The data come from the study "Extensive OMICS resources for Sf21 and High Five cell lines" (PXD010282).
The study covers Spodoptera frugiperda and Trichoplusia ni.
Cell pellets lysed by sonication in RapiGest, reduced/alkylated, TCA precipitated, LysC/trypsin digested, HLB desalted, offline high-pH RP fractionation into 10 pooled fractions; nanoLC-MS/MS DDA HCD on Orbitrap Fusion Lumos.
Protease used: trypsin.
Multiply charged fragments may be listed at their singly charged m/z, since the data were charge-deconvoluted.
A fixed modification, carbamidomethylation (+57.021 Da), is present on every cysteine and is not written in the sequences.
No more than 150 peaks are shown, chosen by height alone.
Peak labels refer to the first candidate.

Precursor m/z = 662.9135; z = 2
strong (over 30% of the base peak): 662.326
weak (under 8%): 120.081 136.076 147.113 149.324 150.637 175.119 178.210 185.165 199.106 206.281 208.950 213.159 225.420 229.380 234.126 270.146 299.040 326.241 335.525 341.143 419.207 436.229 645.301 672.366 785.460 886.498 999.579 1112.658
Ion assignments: 886.498 is y8, 213.159 is b2, 185.165 is a2, 999.579 is y9, 1112.658 is y10, 672.366 is y6, 785.460 is y7, 326.241 is b3, 147.113 is y1
Possible sequences:
1. LVLLTLSNNPLK: almost certain
Mods: none; Molecular formula: C61H109N15O17; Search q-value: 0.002; Organism: Trichoplusia ni; Neutral mass: 1323.812 Da; Order not fixed by the main ion series: L1-V2, S7-L11